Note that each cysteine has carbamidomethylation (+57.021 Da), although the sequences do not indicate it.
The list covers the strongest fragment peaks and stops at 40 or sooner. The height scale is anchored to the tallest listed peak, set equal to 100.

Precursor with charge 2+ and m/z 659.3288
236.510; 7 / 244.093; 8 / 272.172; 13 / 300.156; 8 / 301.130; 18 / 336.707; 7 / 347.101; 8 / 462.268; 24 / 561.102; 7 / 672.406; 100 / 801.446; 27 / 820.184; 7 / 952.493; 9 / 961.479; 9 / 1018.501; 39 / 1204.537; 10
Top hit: LGEGCEPISK[Lactyl]R (probable)
Elemental formula: C54H92N16O20S
Calculated mass: 1316.6395 Da
Precursor error: +2.7 ppm
Backbone bonds with an ion: 5 of 10
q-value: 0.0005
Source protein: tRNA methyltransferase 10 homolog A (TRMT10A, Q8TBZ6)
Protein's organism: Homo sapiens
Precursor neutral mass: 1316.643 Da
Peak identities:
m/z 672.406: y5
m/z 1018.501: y8
m/z 801.446: y6
m/z 462.268: y3
m/z 961.479: y7
m/z 244.093: internal-GEG
m/z 300.156: b3
m/z 347.101: internal-EGC
m/z 336.707: y5++

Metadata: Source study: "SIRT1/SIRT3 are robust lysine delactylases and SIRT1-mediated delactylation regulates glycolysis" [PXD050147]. Organism of origin: Homo sapiens. Recorded for this sample: strain: HepG2; material: cells; health: hepatoblastoma; genotype: wild type; extract: lysine lactylation peptide enrichment (pan anti-Kla). Enzyme: trypsin. Instrument used: Q Exactive HF. Fragmentation used: HCD.